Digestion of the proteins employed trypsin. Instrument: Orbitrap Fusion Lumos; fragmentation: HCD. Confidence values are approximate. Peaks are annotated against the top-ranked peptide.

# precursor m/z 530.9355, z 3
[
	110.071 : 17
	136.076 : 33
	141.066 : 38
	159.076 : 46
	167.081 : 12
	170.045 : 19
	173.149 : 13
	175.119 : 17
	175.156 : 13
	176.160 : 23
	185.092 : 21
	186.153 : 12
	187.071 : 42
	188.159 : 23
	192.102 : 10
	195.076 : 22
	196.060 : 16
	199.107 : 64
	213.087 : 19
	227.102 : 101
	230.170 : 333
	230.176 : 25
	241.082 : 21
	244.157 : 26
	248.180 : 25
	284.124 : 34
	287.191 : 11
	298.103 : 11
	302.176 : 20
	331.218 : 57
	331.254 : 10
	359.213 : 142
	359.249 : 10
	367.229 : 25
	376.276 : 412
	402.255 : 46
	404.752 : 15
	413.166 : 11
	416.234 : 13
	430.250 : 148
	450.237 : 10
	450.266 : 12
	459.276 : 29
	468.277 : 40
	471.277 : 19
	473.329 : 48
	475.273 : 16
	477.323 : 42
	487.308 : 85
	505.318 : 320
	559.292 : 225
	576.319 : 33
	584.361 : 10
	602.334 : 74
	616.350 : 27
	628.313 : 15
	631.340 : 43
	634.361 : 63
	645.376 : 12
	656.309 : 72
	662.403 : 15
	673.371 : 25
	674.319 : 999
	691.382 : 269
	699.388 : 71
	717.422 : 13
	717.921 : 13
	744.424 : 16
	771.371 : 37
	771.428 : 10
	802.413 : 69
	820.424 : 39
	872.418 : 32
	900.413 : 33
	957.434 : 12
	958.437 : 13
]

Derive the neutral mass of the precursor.
Subtract 1.00728 from the m/z and multiply the result by 3: 1589.785 Da.

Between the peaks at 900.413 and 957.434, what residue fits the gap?
Gap 57.021: glycine (G), residue mass 57.021.

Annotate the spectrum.
159.076 is internal EG-28, 185.092 is internal DP-28, 187.071 is internal EG, 199.107 is internal PE-28, 213.087 is internal DP, 227.102 is internal PE, 230.170 is whole tag, 244.157 is y2-18^2, 284.124 is internal PEG, 331.218 is a1, 359.213 is b1, 359.249 is y1-17, 376.276 is y1, 402.255 is a2, 413.166 is internal AEDP, 430.250 is b2, 450.237 is y6-18^2, 487.308 is y2-18, 505.318 is y2, 559.292 is b3, 616.350 is y3-18, 634.361 is y3, 656.309 is b4-18, 673.371 is y4-18, 674.319 is b4, 691.382 is y4, 771.371 is b5, 802.413 is y5-18, 820.424 is y5, 872.418 is a6, 900.413 is b6, 957.434 is b7, 958.437 is b7+i

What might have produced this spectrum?
* (tmt)-EAEDPEGEEK(tmt) | 99%

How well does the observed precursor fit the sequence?
We calculate m/z 530.9348, so the error is +1.3 ppm.

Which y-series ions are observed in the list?
y1, y2, y3, y4 and y5.

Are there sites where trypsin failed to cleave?
No missed cleavages.

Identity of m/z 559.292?
Ion b3 is the peak at m/z 559.292: the first 3 residues (EAE), charge 1+.